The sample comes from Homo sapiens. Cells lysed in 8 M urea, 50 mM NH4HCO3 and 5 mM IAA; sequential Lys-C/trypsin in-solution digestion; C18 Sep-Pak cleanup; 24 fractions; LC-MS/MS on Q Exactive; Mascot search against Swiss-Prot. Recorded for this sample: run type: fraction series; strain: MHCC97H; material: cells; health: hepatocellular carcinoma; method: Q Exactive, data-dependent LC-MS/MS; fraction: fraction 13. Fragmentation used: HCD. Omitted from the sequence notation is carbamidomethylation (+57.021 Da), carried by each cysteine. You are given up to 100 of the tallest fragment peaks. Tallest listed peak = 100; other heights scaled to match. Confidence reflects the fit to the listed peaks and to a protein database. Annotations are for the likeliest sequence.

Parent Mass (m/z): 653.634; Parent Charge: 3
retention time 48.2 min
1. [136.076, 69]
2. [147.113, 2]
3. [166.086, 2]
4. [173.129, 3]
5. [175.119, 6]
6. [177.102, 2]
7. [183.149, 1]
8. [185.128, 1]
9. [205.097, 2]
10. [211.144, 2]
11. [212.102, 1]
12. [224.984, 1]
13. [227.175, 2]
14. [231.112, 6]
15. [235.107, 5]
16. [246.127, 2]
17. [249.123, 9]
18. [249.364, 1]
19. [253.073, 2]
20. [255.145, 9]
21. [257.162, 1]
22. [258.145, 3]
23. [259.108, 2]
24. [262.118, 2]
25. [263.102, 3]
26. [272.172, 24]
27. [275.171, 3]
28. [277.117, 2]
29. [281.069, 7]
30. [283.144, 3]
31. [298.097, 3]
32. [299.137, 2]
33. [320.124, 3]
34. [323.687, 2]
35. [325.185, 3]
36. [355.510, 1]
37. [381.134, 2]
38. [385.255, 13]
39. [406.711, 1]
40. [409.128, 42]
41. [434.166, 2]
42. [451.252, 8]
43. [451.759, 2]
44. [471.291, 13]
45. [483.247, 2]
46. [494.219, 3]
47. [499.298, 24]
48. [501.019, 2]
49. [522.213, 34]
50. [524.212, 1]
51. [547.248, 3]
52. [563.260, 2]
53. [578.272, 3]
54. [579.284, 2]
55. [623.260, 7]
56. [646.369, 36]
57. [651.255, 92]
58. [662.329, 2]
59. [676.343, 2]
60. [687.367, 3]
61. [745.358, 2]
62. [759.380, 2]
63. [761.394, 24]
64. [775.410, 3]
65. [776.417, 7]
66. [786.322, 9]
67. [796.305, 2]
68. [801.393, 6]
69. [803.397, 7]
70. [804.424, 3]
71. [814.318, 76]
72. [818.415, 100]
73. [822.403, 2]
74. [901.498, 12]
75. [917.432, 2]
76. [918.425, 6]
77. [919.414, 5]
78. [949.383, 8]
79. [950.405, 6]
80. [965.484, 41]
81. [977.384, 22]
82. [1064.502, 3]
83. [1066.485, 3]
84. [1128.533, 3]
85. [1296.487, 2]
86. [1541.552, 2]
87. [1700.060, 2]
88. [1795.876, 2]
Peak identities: y1 +R = 175.119 | y2 +P = 272.172 | y3 +L = 385.255 | y4 +N = 499.298 | y5 +F = 646.369 | y5++ = 323.687 | y6 +D = 761.394 | y7 +G = 818.415 | y8 +F = 965.484 | y8++ = 483.247 | b2 +CH = 298.097 | y2-NH3 = 255.145 | y7-NH3 = 801.393 | y13-H2O++ = 822.403 | b3-NH3 = 409.128 | b4-NH3 = 522.213 | b5-NH3 = 651.255 | b6-NH3 = 814.318 | b7-NH3 = 977.384 | b10-NH3 = 1296.487 | internal FG-CO = 177.102 | internal LP-CO = 183.149 | internal FG = 205.097 | internal LP = 211.144 | internal DF-CO = 235.107 | internal FN = 262.118 | internal DF = 263.102 | internal FGD = 320.124 | internal NLP = 325.185 | internal GDFN = 434.166 | immonium Y = 136.076
Candidate sequences:
* CHQIEYYFGDFNLPR | 99%
Mods: only the fixed ones | Theoretical neutral mass: 1957.8781 Da | Bonds covered: 9 of 14 | Protein: Lupus La protein (SSB, P05455) | Location: 18-32 | Organism: Homo sapiens | Neutral mass: 1957.880 Da | Order taken from the database: C1-H2, Q3-Y7